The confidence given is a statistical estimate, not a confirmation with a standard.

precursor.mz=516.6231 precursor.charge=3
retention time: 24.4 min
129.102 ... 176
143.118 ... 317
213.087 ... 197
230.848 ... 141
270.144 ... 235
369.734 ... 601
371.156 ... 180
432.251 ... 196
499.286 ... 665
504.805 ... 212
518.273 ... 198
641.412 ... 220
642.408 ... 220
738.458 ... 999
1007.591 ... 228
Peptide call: GLPDSAPATPPKQLR
Reliability: toss-up, 60%
Matched peaks: a2 at 143.118; internal-PD at 213.087; internal-PAT at 270.144; y6^2+ at 369.734; internal-PDSA at 371.156; y5 at 641.412; y6 at 738.458; y9 at 1007.591

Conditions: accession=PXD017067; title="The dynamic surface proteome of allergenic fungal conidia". The sample was digested using trypsin. Source instrument: Q Exactive.